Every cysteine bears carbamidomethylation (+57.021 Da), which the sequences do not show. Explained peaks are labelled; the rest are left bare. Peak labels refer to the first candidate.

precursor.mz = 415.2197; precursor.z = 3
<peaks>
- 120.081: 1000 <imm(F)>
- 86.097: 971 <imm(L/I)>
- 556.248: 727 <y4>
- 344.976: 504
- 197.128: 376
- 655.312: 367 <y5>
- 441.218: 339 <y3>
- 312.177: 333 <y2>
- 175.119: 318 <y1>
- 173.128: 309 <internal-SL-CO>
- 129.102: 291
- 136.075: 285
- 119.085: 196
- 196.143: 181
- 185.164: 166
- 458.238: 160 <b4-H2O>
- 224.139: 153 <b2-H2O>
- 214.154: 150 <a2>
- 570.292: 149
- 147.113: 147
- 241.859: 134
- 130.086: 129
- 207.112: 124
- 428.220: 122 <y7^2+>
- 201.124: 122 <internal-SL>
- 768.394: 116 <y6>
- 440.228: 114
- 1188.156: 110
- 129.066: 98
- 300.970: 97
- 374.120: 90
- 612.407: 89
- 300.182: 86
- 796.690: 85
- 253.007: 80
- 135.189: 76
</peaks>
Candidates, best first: {"QIFSLVDEHR": "99%"}
Chemical formula: C55H86N16O17
Calculated mass: 1242.6357 Da
Precursor error: +1.3 ppm
Bond coverage: 7 of 9
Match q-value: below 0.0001
Source protein: Enoyl-CoA hydratase/3-hydroxyacyl-CoA dehydrogenase (BATR1942_14340, A0ABM5M0Z0)
Protein positions: 117-126
Protein's organism: Bacillus atrophaeus
Order taken from the database: Q1-F3

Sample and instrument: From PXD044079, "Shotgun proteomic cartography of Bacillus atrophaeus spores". Organism of origin: Bacillus atrophaeus ATCC 9372. Experimental condition: strain: ATCC 9372; material: spores; extract: SDS-PAGE single band, trypsin digest. Cleavage enzyme: trypsin. The peptides were measured on Q Exactive HF.